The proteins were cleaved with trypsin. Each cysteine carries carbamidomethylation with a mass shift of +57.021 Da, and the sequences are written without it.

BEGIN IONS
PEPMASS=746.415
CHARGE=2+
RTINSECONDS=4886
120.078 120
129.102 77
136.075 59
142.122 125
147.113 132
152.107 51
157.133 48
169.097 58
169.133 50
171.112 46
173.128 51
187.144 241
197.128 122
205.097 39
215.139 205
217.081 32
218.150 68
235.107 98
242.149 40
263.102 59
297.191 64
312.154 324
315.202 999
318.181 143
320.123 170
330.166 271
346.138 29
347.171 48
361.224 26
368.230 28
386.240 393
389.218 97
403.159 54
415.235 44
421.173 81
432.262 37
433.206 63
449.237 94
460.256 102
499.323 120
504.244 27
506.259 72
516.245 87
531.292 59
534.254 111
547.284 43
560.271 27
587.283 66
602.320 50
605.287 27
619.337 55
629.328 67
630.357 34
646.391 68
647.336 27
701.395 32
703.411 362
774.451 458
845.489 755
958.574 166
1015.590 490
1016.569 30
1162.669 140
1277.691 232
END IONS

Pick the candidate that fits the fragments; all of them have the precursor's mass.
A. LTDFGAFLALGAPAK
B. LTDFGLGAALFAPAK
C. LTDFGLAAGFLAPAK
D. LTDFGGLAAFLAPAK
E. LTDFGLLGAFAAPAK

C, i.e. LTDFGLAAGFLAPAK.

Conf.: confident, 99%
Peak annotations: 129.102 -> y1-H2O, 147.113 -> y1, 169.097 -> int AP, 171.112 -> int GL, 187.144 -> a2, 197.128 -> b2-H2O, 205.097 -> int FG, 215.139 -> b2, 217.081 -> int TD, 218.150 -> y2, 235.107 -> int DF-CO, 242.149 -> int GLA, 263.102 -> int DF, 297.191 -> y3-H2O, 312.154 -> b3-H2O, 315.202 -> y3, 318.181 -> int FGL, 320.123 -> int DFG, 330.166 -> b3, 347.171 -> int AAGF, 368.230 -> y4-H2O, 386.240 -> y4, 389.218 -> int FGLA, 421.173 -> int TDFG, 433.206 -> int DFGL, 499.323 -> y5, 506.259 -> a5, 516.245 -> b5-H2O, 534.254 -> b5, 629.328 -> b6-H2O, 646.391 -> y6, 647.336 -> b6, 703.411 -> y7, 774.451 -> y8, 845.489 -> y9, 958.574 -> y10, 1015.590 -> y11, 1162.669 -> y12, 1277.691 -> y13